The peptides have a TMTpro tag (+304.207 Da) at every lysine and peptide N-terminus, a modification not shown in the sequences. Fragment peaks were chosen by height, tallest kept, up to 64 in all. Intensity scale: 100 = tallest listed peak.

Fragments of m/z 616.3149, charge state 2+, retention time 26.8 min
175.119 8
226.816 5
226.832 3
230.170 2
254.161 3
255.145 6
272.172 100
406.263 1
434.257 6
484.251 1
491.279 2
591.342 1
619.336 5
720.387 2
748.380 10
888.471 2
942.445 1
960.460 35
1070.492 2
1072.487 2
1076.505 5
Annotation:
mz,ion
272.172,y2
960.460,b6
748.380,b4
175.119,y1
434.257,b1
255.145,y2-NH3
619.336,b3
254.161,y2-H2O
720.387,a4
491.279,b2
484.251,y4
942.445,b6-H2O
591.342,a3
406.263,a1
Top candidate: EGQEPDPR (confidence 99%)
Mods: only the fixed ones
Mass error: -1.0 ppm
Matched intensity: 90%
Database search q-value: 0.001
Residues whose order the peaks leave open: P5-D6

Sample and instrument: Peptides were produced with trypsin as the protease. Acquisition was done on Orbitrap Fusion Lumos.